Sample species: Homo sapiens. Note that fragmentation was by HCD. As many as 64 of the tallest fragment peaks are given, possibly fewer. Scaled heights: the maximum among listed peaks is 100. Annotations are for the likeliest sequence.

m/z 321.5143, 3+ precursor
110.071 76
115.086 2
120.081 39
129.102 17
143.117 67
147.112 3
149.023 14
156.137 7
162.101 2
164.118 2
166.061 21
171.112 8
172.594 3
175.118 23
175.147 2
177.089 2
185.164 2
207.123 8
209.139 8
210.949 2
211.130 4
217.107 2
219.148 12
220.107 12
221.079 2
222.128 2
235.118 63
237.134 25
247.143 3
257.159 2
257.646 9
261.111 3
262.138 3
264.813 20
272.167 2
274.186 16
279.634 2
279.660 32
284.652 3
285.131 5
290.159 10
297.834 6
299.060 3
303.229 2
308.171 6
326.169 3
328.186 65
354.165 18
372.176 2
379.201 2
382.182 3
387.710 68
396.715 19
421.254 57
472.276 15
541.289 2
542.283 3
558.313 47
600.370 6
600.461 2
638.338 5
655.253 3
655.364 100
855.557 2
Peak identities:
- 175.118: y1
- 274.186: y2
- 421.254: y3
- 211.130: y3++
- 558.313: y4
- 279.660: y4++
- 655.364: y5
- 328.186: y5++
- 396.715: y6++
- 264.813: y6+++
- 297.834: y7+++
- 171.112: b2
- 308.171: b3
- 542.283: b5
- 257.159: y2-NH3
- 541.289: y4-NH3
- 638.338: y5-NH3
- 290.159: b3-H2O
- 143.117: a2
- 207.123: int. HP-CO
- 209.139: int. VH-CO
- 219.148: int. FV-CO
- 235.118: int. HP
- 237.134: int. VH
- 247.143: int. FV
- 285.131: int. HF
- 372.176: int. HPH
- 110.071: imm. H
- 120.081: imm. F
Proposed sequence: AVHPHFVR [99%]
PTMs: none
Elemental formula: C45H67N15O9
Backbone bonds with an ion: 7 of 7
From protein: Vacuolar protein sorting-associated protein 41 homolog (VPS41, P49754)
Position in protein: 131-138
Taxon: Homo sapiens
Order not shown by the fragments: none